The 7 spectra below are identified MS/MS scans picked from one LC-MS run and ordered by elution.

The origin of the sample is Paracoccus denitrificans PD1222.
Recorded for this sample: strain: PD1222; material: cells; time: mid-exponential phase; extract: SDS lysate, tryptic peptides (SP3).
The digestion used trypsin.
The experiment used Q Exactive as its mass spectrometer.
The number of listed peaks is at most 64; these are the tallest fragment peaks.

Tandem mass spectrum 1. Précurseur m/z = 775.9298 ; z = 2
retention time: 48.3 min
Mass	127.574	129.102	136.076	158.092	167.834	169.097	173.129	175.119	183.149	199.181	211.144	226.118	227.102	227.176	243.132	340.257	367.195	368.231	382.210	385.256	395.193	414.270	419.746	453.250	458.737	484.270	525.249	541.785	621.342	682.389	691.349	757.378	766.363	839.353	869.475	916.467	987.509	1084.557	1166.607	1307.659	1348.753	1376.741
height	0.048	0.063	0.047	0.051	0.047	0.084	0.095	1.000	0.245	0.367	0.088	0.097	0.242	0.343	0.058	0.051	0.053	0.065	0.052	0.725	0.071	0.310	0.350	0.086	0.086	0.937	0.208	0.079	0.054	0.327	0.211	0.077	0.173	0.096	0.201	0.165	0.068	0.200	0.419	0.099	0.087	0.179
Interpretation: IILEDERPAEPLR
Estimated probability: 99%
Assigned peaks:
175.12  y1+
385.26  y3+
682.39  y6+
419.75  y7++
484.27  y8++
541.79  y9++
227.18  b2+
340.26  b3+
869.48  b7+
1166.61  b10+
1376.74  b12+
158.09  y1-NH3+
368.23  y3-NH3+
1307.66  y11-NH3+
199.18  a2+
1348.75  a12+
169.10  internal PA
183.15  internal PL-CO
211.14  internal PL
227.10  internal EP
243.13  internal LE
395.19  internal PAEP

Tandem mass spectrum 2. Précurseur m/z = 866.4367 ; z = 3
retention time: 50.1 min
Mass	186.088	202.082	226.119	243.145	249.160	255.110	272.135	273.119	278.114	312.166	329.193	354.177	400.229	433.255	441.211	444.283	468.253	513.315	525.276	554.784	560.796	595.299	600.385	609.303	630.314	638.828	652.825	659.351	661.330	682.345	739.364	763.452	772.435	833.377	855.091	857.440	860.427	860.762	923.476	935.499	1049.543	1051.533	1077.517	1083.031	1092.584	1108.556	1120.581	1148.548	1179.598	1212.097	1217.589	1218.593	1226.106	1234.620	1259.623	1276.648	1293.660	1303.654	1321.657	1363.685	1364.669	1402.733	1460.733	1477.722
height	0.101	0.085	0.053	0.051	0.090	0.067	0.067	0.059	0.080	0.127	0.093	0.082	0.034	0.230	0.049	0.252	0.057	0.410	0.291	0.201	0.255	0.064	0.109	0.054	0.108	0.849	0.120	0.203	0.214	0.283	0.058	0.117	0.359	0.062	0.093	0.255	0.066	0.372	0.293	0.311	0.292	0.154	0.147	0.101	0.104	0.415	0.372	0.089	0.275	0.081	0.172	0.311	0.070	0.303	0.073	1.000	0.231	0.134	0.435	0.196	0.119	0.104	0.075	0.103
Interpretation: IYRPEIYNANSPAGQC(+57.02)YRPSLK
Estimated probability: 99%
Assigned peaks:
444.28  y4+
600.39  y5+
763.45  y6+
923.48  y7+
1051.53  y8+
1108.56  y9+
554.78  y9++
1179.60  y10+
1276.65  y11+
638.83  y11++
1363.69  y12+
682.35  y12++
1477.72  y13+
739.36  y13++
1083.03  y19++
433.26  b3+
659.35  b5+
772.44  b6+
935.50  b7+
468.25  b7++
1049.54  b8+
525.28  b8++
1120.58  b9+
560.80  b9++
1234.62  b10+
1321.66  b11+
661.33  b11++
1077.52  b18++
1226.11  b21++
1259.62  y11-NH3+
630.31  y11-NH3++
1217.59  b10-NH3+
609.30  b10-NH3++
1303.65  b11-H2O+
652.83  b11-NH3++
249.16  a2+
1092.58  a9+
1293.66  a11+
860.43  precursor-H2O+++
860.76  precursor-NH3+++
186.09  internal NA
202.08  internal NS
226.12  internal PAG
255.11  internal ANS-H2O
273.12  internal ANS
278.11  internal YN
354.18  internal PAGQ

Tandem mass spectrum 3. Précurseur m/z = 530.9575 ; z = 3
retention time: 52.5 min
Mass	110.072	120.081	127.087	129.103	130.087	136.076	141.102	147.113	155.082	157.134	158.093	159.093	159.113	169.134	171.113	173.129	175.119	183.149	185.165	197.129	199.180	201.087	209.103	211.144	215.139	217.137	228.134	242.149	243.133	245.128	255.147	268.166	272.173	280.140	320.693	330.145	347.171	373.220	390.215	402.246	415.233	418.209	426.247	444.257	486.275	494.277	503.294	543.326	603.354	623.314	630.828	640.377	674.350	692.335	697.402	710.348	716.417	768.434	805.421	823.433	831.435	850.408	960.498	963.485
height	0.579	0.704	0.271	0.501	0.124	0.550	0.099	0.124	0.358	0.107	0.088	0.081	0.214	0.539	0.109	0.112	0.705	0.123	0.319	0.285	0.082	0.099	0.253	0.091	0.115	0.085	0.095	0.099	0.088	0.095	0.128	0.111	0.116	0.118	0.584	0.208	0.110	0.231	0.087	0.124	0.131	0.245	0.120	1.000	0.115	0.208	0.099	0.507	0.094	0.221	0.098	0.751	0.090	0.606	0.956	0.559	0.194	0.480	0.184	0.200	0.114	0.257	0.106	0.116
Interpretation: AHATLESLAGPVATPR
Estimated probability: 99%
Assigned peaks:
175.12  y1+
272.17  y2+
373.22  y3+
444.26  y4+
543.33  y5+
640.38  y6+
320.69  y6++
697.40  y7+
768.43  y8+
209.10  b2+
280.14  b3+
494.28  b5+
623.31  b6+
710.35  b7+
823.43  b8+
158.09  y1-NH3+
255.15  y2-NH3+
426.25  y4-H2O+
692.34  b7-H2O+
805.42  b8-H2O+
127.09  internal GP-CO
155.08  internal GP
169.13  internal PV-CO
171.11  internal VA
197.13  internal PV
215.14  internal TL
242.15  internal LAG
243.13  internal LE
268.17  internal PVA
110.07  imm(H)

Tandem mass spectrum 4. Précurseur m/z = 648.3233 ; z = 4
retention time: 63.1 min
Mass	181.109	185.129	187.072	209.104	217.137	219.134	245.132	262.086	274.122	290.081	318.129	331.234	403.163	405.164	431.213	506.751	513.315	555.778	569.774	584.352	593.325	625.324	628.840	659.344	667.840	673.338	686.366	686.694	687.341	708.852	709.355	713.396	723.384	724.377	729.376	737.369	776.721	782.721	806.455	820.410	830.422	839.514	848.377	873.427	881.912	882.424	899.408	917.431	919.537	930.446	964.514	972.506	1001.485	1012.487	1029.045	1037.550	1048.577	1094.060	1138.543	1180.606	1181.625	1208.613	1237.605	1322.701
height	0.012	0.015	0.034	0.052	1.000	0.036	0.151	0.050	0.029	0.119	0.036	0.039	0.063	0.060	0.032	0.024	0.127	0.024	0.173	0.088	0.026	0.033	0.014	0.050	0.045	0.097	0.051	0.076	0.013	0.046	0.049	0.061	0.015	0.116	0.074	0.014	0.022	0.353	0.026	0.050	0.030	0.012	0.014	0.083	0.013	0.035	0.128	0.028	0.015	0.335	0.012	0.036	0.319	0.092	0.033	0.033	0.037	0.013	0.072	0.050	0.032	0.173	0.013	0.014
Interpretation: MIC(+57.02)ELAGRPDLPVHAGC(+57.02)EAPLQR
Estimated probability: 99%
Assigned peaks:
513.32  y4+
584.35  y5+
713.40  y6+
873.43  y7+
930.45  y8+
1001.49  y9+
1138.54  y10+
569.77  y10++
1237.61  y11+
667.84  y12++
724.38  y13++
830.42  y15++
972.51  y18++
1029.05  y19++
686.37  y19+++
729.38  y20+++
782.72  y21+++
820.41  y22+++
245.13  b2+
405.16  b3+
217.14  a2+
181.11  internal HA-CO
185.13  internal LA
209.10  internal HA
262.09  internal C(+57.02)E-CO
274.12  internal IC(+57.02)
290.08  internal C(+57.02)E
403.16  internal IC(+57.02)E

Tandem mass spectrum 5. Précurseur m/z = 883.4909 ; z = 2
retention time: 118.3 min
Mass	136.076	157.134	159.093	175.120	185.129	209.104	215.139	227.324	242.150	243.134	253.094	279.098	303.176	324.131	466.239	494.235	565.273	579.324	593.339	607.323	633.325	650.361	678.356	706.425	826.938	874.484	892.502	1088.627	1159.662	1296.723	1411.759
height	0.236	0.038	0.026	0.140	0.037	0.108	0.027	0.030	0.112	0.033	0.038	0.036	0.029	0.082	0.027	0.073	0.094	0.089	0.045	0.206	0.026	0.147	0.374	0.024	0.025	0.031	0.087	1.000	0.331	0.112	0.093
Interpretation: LAGLDHAPVWLAVFTR
Estimated probability: 99%
Assigned peaks:
175.12  y1+
593.34  y5+
706.43  y6+
892.50  y7+
1088.63  y9+
1159.66  y10+
1296.72  y11+
1411.76  y12+
826.94  y15++
185.13  b2+
242.15  b3+
607.32  b6+
678.36  b7+
874.48  b9+
157.13  a2+
579.32  a6+
650.36  a7+
209.10  internal HA
253.09  internal DH
324.13  internal DHA
159.09  imm(W)

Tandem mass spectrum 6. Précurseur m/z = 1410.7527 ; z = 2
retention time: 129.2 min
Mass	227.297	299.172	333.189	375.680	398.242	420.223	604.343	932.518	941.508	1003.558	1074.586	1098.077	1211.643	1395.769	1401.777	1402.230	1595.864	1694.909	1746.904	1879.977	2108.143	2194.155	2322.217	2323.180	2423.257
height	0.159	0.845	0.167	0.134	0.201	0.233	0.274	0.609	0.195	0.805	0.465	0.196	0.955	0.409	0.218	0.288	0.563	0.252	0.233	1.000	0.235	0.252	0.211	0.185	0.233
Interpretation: NALVTGASGGIGGAVAEALHAAGATVALSGTR
Estimated probability: 90%
Assigned peaks:
333.19  y3+
420.22  y4+
604.34  y6+
932.52  y10+
1003.56  y11+
1074.59  y12+
1211.64  y13+
1395.77  y15+
1595.86  y17+
1694.91  y18+
1879.98  y21+
2194.16  y25+
2322.22  y27+
2423.26  y28+
299.17  b3+
398.24  b4+
941.51  b11+
1746.90  b20+
1402.23  precursor-NH3++

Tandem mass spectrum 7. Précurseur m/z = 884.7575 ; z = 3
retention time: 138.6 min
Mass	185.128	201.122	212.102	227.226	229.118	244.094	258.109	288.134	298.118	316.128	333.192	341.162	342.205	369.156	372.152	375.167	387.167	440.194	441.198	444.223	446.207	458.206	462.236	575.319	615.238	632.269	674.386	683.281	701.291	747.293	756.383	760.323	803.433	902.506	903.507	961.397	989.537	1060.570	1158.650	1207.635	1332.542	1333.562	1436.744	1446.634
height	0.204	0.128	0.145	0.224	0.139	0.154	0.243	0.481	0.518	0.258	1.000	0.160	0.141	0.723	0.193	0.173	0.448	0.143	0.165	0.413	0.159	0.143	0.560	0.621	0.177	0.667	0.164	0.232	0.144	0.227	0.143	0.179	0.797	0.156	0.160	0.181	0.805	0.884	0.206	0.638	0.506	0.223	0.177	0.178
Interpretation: EWAAQDPYNAADLFASVEVIEWK
Estimated probability: 99%
Assigned peaks:
333.19  y2+
462.24  y3+
575.32  y4+
674.39  y5+
803.43  y6+
902.51  y7+
989.54  y8+
1060.57  y9+
1207.64  y10+
316.13  b2+
387.17  b3+
458.21  b4+
701.29  b6+
961.40  b8+
1332.54  b12+
444.22  y3-H2O+
298.12  b2-H2O+
369.16  b3-H2O+
440.19  b4-H2O+
683.28  b6-H2O+
288.13  a2+
201.12  internal DL-CO
229.12  internal DL
244.09  internal QD
258.11  internal AAD
342.21  internal EVI
372.15  internal NAAD
375.17  internal PYN
446.21  internal PYNA
632.27  internal PYNAAD
903.51  y7+ isotope